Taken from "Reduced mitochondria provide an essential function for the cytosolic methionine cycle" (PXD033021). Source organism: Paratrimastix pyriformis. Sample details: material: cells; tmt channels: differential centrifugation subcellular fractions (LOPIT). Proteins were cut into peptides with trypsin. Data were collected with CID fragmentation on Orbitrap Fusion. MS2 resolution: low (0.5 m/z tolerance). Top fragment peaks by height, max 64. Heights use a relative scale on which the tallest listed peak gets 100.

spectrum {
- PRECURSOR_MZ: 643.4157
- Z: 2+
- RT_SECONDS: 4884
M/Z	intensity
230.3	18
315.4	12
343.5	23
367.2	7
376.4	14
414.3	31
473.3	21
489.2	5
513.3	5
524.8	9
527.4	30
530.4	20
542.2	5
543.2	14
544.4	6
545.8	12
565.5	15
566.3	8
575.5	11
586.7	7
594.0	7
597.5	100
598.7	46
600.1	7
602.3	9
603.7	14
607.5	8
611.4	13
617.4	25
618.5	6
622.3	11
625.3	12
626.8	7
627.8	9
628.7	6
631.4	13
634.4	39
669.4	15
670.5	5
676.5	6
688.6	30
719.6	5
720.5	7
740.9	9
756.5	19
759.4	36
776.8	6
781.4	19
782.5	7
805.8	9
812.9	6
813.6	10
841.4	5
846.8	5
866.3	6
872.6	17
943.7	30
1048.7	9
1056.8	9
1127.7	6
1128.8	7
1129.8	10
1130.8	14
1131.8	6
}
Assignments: a1 315.4, y1 376.4, b2 414.3, y2 473.3, y3-NH3 513.3, b3 527.4, y3 530.4, y4 617.4, y4 M+1 618.5, parent-H2O++ 634.4, b5 669.4, y5 688.6, b6 756.5, y6 759.4, b7 813.6, y7 872.6, y8 943.7
Likeliest peptide: (+229.16)-IAIAASGPK(+229.16)
Confidence: 0.99
Molecular formula: C53[13C]8H106N12[15N]2O15
Mass error: -0.2 ppm
Share of listed intensity explained: 39%
Cleavages seen: 8 of 8
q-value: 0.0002
Organism: Paratrimastix pyriformis
Observed mass: 1284.817 Da